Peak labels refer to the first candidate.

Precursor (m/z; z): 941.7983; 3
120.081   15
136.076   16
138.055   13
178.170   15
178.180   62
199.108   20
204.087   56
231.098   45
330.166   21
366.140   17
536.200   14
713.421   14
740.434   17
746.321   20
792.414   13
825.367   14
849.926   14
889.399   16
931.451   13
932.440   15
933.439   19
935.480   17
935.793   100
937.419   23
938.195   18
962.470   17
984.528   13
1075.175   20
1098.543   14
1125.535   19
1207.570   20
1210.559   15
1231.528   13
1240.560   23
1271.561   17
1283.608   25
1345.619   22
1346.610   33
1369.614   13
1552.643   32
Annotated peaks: 136.076 [imm Y], 792.414 [b13++], 849.926 [b14++], 931.451 [b15++], 935.793 [p-H2O+++], 962.470 [y8+], 984.528 [b8+], 1125.535 [y9+], 1240.560 [y10+]
Putative peptide: EKEELELLKEDVQDYSEDLQ[Deamidated]EIK [low]
Measured neutral mass: 2822.373 Da

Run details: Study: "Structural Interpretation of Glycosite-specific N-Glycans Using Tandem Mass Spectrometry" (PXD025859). Sample conditions: organism: Mus musculus; material: brain; treatment: sialidase. Enzyme used for proteolysis: trypsin. How were the spectra acquired? On Orbitrap Fusion Lumos, using HCD.